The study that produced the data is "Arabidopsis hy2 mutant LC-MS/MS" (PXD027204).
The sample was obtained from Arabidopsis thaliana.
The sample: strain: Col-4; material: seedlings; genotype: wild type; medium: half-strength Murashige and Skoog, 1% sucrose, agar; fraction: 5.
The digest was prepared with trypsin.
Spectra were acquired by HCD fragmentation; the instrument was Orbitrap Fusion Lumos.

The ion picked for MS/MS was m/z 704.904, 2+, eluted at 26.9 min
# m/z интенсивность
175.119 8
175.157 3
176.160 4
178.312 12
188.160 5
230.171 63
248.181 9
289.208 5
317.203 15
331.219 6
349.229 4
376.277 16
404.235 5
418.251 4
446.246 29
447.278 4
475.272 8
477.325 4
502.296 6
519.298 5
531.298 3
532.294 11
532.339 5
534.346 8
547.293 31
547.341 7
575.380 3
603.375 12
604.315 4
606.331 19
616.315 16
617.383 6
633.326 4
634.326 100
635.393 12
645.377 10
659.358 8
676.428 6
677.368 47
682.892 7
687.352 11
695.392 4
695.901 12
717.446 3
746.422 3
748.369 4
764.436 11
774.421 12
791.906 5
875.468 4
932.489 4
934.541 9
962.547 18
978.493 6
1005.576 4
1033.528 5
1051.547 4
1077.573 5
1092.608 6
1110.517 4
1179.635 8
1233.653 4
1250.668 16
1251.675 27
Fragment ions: y1 +K[TMT6plex] (376.277) | y2 +T (477.325) | y3 +G (534.346) | y4 +T (635.393) | y5 +E (764.436) | y7 +GI (934.541) | y8 +A (1005.576) | y9 +S (1092.608) | b1 +[TMT6plex]-S (317.203) | b2 +S (404.235) | b3 +A (475.272) | b4 +G (532.294) | b5 +I (645.377) | b6 +E (774.421) | b7 +T (875.468) | b8 +G (932.489) | b9 +T (1033.528) | y4-H2O (617.383) | y5-H2O (746.422) | a1 (289.208) | a3 (447.278) | precursor-H2O^2 (695.901) | tag ion (230.171)
Rank 1: [TMT6plex]-SSAGIETGTK[TMT6plex]
Reliability: 0.90
Modifications: a TMT 6/10/11-plex tag on the N-terminus and a TMT 6/10/11-plex tag on K10 | Cleavages seen: 9 of 9 | Precursor neutral mass: 1407.793 Da | Residues whose order the peaks leave open: none
Probable co-eluting peptide: [TMT6plex]-TDGSTGIGNK[TMT6plex] (2+), giving b2 (446.246) | y3 (547.341) | y5 (717.446) | b6 (748.369) | y8 (962.547) | y9 (1077.573)